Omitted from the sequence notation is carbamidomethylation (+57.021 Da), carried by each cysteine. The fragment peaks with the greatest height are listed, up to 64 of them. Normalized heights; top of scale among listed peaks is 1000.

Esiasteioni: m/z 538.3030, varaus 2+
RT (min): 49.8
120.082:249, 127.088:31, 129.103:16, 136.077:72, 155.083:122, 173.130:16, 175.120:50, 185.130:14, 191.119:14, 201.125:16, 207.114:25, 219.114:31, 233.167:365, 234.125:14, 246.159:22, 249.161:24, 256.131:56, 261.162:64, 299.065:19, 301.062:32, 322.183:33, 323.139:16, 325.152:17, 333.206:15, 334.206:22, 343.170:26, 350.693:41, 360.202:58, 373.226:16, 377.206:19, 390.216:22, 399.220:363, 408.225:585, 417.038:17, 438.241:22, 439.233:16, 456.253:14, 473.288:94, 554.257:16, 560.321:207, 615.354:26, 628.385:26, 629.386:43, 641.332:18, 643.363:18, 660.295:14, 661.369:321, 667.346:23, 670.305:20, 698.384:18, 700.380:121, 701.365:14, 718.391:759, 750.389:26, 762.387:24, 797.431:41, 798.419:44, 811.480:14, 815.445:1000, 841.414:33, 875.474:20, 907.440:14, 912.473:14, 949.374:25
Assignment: FLPGTSLNAR
Probability: 99%
Theoretical neutral mass: 1074.5822 Da
Error: +8.6 ppm
Backbone bonds with an ion: 8 of 9
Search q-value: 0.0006
Precursor neutral mass: 1074.591 Da
Order not fixed by the main ion series: F1-L2
Assigned peaks: {"175.120": "y1", "246.159": "y2", "360.202": "y3", "473.288": "y4", "560.321": "y5", "661.369": "y6", "718.391": "y7", "815.445": "y8", "408.225": "y8 2+", "261.162": "b2", "643.363": "y6-H2O", "322.183": "y6-H2O 2+", "700.380": "y7-H2O", "701.365": "y7-NH3", "350.693": "y7-H2O 2+", "797.431": "y8-H2O", "798.419": "y8-NH3", "399.220": "y8-H2O 2+", "233.167": "a2", "127.088": "internal PG-CO", "155.083": "internal PG", "173.130": "internal SL-CO", "201.125": "internal SL", "256.131": "internal PGT", "120.082": "imm(F)"}

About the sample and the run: Cleavage enzyme: trypsin. Measured on Orbitrap Fusion Lumos (HCD).